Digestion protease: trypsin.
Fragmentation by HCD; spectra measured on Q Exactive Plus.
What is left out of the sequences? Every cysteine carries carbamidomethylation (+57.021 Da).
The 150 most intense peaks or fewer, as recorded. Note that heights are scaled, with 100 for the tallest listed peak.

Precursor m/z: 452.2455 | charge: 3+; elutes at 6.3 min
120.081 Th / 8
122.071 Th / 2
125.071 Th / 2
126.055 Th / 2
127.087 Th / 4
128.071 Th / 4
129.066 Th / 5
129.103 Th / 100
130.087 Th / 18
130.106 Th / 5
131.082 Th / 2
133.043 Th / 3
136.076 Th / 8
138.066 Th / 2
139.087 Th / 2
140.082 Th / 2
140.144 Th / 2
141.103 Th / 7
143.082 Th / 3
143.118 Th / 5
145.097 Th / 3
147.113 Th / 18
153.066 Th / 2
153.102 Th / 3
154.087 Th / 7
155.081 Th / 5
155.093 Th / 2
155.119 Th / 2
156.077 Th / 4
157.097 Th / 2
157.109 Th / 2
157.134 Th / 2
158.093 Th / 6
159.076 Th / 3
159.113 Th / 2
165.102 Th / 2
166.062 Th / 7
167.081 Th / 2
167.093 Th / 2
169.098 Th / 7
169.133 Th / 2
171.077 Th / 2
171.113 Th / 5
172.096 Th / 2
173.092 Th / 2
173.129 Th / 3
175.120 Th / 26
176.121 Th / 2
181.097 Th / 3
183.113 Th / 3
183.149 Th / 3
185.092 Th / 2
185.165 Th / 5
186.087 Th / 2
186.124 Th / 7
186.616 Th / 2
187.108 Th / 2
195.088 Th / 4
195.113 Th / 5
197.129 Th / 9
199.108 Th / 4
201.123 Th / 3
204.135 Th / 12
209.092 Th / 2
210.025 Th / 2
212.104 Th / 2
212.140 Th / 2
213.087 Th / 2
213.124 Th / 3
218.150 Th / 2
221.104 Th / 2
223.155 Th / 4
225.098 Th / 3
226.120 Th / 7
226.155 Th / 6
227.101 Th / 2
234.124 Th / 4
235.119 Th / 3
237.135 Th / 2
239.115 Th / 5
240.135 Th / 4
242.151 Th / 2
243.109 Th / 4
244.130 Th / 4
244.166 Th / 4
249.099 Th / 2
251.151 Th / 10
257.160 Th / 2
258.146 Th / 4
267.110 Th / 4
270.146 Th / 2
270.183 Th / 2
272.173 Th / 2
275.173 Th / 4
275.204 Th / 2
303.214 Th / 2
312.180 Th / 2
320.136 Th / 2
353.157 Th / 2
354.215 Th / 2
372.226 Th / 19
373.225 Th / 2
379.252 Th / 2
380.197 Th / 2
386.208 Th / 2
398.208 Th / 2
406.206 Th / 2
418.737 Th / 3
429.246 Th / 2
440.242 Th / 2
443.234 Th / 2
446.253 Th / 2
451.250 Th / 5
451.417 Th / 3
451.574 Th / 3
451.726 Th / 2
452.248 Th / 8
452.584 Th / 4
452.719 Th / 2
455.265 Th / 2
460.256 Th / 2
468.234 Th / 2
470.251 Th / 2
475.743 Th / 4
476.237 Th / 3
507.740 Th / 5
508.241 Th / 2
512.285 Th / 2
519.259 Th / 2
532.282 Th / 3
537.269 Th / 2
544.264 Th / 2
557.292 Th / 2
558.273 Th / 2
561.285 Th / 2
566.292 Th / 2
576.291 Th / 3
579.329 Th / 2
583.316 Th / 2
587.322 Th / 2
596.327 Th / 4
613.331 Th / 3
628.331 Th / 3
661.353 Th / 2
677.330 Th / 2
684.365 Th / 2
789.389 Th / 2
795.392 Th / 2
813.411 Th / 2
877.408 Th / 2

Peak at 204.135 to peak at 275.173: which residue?
A residue mass of 71.037, that of alanine (A), matches the observed gap of 71.038.

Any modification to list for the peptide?
Yes, it carries oxidation on M9.

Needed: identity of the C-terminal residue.
Lysine [K].

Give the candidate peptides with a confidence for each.
* VKIHEATGM[Oxidation]PAGK (firm, 99%)

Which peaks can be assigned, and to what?
129.103: y1-H2O
130.087: y1-NH3
130.106: y1-H2O 13C
147.113: y1
186.124: y2-H2O
186.616: y4²⁺
187.108: y2-NH3
204.135: y2
257.160: y3-H2O
258.146: y3-NH3
275.173: y3
354.215: y4-H2O
372.226: y4
373.225: y4 13C
418.737: b8²⁺
452.248: prec³⁺
452.584: prec³⁺ 13C
455.265: y5-CH4SO
475.743: y10-CH4SO²⁺
507.740: y10²⁺
508.241: y10²⁺ 13C
512.285: y6-CH4SO
519.259: y5
576.291: y6
596.327: y12-CH4SO²⁺
613.331: y7-CH4SO
628.331: y12²⁺
677.330: y7
813.411: y9-CH4SO
877.408: y9

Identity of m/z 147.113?
The identity of the m/z 147.113 peak is y1: the last residue (K), charge 1+.